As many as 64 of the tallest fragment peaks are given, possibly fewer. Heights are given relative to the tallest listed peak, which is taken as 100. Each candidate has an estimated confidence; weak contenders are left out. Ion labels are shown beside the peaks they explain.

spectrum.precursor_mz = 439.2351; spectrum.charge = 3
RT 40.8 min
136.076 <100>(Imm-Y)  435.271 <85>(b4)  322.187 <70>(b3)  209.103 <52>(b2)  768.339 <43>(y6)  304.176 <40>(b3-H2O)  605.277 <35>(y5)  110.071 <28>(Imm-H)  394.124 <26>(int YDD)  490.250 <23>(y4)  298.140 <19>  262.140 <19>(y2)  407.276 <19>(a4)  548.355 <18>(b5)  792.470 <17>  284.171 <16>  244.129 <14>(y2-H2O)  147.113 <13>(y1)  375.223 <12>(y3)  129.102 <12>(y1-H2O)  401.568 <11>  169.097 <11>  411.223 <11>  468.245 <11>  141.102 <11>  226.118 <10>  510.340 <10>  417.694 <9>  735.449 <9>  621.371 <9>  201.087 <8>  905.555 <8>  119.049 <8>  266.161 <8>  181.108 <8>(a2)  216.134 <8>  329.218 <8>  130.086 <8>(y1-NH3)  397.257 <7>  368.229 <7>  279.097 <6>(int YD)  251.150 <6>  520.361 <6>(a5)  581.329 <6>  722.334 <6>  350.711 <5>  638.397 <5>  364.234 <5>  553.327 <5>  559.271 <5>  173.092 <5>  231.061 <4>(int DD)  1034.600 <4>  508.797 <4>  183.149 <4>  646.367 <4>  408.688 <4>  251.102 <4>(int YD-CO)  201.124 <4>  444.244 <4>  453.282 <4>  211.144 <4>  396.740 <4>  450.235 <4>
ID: HALIIYDDLS[Formyl]K
Certainty: 90%
Could also be: none close
Elemental formula: C60H94N14O19
Precursor error: +1.1 ppm
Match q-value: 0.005
Measured neutral mass: 1314.683 Da

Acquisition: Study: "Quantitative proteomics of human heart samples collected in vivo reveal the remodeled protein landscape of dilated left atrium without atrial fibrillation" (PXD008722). Sample organism: Homo sapiens. Sample details: material: right atrium biopsy; clinical group: mitral valve regurgitation; fraction: 1. Proteins were subjected to digestion with trypsin. MS instrument: Q Exactive | fragmentation: HCD.